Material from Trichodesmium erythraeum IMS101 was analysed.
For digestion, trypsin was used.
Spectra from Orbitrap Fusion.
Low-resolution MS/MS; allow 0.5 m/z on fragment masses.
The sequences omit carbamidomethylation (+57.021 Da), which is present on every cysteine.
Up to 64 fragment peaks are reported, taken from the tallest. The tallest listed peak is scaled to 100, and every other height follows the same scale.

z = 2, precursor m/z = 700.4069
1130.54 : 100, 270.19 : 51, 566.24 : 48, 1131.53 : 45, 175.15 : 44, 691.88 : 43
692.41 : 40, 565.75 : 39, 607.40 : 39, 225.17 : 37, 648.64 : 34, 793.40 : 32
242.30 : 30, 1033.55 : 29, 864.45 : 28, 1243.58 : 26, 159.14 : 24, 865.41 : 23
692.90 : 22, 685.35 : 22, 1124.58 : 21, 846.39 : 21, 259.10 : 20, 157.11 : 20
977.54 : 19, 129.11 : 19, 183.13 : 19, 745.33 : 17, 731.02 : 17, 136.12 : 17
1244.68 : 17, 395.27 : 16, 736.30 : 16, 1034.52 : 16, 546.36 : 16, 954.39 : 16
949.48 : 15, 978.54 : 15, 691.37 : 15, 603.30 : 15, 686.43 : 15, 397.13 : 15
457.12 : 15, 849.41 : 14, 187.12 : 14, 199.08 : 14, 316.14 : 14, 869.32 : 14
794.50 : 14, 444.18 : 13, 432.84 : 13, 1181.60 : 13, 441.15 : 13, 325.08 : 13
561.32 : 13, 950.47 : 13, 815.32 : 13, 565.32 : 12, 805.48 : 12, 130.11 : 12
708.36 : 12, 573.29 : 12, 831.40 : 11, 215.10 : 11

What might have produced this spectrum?
RLPPSIEAIFTR
Conf.: 0.99

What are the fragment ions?
1130.54 y10, 270.19 b2, 566.24 y10^2, 1131.53 y10 iso1, 175.15 y1, 607.40 y5, 793.40 b7, 242.30 a2, 1033.55 y9, 864.45 b8, 1243.58 y11, 1124.58 b10, 846.39 b8-H2O, 259.10 y2-NH3, 157.11 y1-H2O, 977.54 b9, 129.11 a1, 1244.68 y11 iso1, 736.30 y6, 1034.52 y9 iso1, 978.54 b9 iso1, 691.37 p-H2O^2, 849.41 y7, 794.50 b7 iso1, 432.84 b8^2, 831.40 y7-H2O

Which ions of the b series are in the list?
b2, b7, b8, b9 and b10.

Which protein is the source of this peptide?
4-hydroxybenzoyl-CoA thioesterase (Tery_4502, Q10W86), residues 147 to 158.